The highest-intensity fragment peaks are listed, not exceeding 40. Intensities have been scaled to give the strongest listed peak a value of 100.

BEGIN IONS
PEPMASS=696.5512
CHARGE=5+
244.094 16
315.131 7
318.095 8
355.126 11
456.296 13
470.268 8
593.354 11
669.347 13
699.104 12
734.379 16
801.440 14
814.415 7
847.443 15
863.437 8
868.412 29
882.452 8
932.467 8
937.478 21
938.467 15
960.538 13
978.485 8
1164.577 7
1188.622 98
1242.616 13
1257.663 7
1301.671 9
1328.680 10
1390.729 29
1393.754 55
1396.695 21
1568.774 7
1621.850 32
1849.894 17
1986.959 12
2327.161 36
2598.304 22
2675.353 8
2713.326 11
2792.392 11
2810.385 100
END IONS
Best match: LLQDAGAPDGTLNIIHGQHDAVNFIC[Carbamidomethyl]DHPAIR
P(correct): 0.90
Alternatives: -
Modifications: carbamidomethylation on C26 | Calculated monoisotopic mass: 3477.7212 Da | Mass error: -0.4 ppm | Bonds covered: 12 of 31 | Protein match: Methylmalonate-semialdehyde/malonate-semialdehyde dehydrogenase [acylating], mitochondrial (aldh6a1, Q6DHT4) | Protein positions: 214-245
Ions assigned: 244.094 (int. QD), 315.131 (int. QDA), 456.296 (y4), 470.268 (b4), 593.354 (y5), 669.347 (b7), 863.437 (b9-H2O), 868.412 (y7), 937.478 (y25^3), 938.467 (b10), 1242.616 (y10), 1396.695 (y25-H2O^2), 1849.894 (y16), 1986.959 (y17), 2327.161 (y20), 2598.304 (y23), 2713.326 (y24), 2792.392 (y25-H2O), 2810.385 (y25)

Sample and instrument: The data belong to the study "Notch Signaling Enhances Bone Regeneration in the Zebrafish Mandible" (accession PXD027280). Organism(s): Danio rerio. Peptides were generated by digestion with trypsin. Run on Q Exactive HF. Processing: isotope clusters collapsed and converted to charge 1; other peaks left as measured.